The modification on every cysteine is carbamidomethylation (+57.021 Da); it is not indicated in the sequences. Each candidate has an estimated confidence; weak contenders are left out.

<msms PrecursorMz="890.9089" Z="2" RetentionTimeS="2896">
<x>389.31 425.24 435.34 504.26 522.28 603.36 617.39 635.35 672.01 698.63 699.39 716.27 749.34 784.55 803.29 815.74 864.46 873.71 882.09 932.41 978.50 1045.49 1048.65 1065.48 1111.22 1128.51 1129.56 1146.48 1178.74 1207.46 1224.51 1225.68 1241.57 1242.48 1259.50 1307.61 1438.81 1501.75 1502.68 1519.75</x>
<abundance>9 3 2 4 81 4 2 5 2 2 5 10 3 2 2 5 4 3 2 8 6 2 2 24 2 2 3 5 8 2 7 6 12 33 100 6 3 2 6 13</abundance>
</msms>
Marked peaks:
mz,ion
425.24,y3+ +YKD
522.28,y4+ +P
635.35,y5+ +L
749.34,y6+ +N
864.46,y7+ +D
978.50,y8+ +N
1065.48,y9+ +S
1307.61,y11+ +EI
1438.81,y12+ +M
603.36,b5+
716.27,b6+ +I
803.29,b7+ +S
1146.48,b10+ +NDN
1259.50,b11+ +L
1519.75,b13+ +PY
504.26,y4-H2O+
617.39,y5-H2O+
699.39,b6-NH3+
1128.51,b10-H2O+
1129.56,b10-NH3+
1241.57,b11-H2O+
1242.48,b11-NH3+
1501.75,b13-H2O+
1502.68,b13-NH3+
882.09,precursor-H2O++
What it could be:
1) VNEMEISNDNLPYKD - confident, 99%
Elemental formula: C75H117N19O29S; Monoisotopic mass: 1779.7985 Da; Mass error: +2.6 ppm; Explained intensity: 85%; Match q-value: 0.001; Precursor neutral mass: 1779.803 Da; Peptide ends: one end was not made by the enzyme; Stretches of unproven order: V1-E3, K14-D15

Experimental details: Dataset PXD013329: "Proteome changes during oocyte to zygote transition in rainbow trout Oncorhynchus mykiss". Taxon: Oncorhynchus mykiss. Sample details: material: egg; extract: 1% SDS lysate, in-gel trypsin digest. Proteolysis: trypsin. Fragmentation was carried out by CID, with LTQ Orbitrap Elite as the instrument. Low-resolution MS/MS; allow 0.5 m/z on fragment masses.